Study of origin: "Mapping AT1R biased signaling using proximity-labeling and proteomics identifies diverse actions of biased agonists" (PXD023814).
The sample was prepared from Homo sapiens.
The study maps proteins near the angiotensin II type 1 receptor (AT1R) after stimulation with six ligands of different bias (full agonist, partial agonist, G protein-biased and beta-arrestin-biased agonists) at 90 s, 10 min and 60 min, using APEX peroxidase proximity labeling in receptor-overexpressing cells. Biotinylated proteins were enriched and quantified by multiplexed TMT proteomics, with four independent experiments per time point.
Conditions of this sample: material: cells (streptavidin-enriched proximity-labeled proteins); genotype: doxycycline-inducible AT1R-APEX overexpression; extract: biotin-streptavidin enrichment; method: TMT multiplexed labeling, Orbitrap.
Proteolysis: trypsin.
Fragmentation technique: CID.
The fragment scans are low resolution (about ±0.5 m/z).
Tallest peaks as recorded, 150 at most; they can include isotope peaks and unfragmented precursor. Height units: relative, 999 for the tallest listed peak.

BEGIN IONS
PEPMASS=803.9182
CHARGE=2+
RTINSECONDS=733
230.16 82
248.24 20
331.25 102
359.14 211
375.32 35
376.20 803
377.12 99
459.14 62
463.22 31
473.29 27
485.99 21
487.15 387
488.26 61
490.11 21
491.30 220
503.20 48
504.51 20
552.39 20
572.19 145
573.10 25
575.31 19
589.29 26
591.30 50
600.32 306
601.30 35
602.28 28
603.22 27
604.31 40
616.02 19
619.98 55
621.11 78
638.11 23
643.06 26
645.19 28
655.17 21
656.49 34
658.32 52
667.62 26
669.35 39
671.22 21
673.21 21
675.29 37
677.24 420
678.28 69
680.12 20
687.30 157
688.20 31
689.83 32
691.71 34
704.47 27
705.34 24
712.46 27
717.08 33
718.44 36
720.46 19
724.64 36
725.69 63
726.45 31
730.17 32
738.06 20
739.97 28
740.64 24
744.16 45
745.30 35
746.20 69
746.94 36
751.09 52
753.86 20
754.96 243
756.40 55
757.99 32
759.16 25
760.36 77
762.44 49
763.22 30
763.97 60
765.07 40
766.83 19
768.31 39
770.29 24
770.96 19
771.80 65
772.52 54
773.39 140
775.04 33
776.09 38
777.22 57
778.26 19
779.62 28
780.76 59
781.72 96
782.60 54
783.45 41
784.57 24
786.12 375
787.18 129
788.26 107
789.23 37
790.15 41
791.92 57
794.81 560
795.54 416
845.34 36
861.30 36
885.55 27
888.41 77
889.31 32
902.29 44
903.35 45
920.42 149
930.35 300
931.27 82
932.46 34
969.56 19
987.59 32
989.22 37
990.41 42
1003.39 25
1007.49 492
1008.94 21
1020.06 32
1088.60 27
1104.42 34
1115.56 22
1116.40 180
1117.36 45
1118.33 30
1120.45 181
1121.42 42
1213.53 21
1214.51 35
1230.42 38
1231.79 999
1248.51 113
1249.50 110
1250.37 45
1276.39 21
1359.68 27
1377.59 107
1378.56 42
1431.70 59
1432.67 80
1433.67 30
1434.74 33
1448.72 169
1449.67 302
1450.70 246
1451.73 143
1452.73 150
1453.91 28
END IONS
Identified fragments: 376.20 is y1 | 491.30 is y2 | 677.24 is y4 | 920.42 is y6 | 1007.49 is y7 | 1120.45 is y8 | 1248.51 is y9 | 359.14 is b1 | 487.15 is b2 | 600.32 is b3 | 687.30 is b4 | 930.35 is b6 | 1116.40 is b8 | 990.41 is y7-NH3 | 669.35 is b4-H2O | 969.56 is b7-H2O | 1213.53 is b9-H2O | 1214.51 is b9-NH3 | 331.25 is a1 | 459.14 is a2 | 572.19 is a3 | 773.39 is a5 | 794.81 is p-H2O(2+) | 377.12 is y1+i | 488.26 is b2+i | 601.30 is b3+i | 678.28 is y4+i | 688.20 is b4+i | 931.27 is b6+i | 1117.36 is b8+i | 1121.42 is y8+i | 1249.50 is y9+i
Peptide: (tmt)-EQISNEGEDK(tmt) (99%)
Molecular formula: C61[13C]8H113N15[15N]2O26; Error: -2.1 ppm; Explained intensity: 44%; Backbone bonds with an ion: 7 of 9; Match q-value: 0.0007; From protein: Transmembrane channel-like protein 6 (TMC6, Q7Z403); Organism: Homo sapiens; Measured neutral mass: 1605.822 Da; Order not shown by the fragments: N5-E6, G7-E8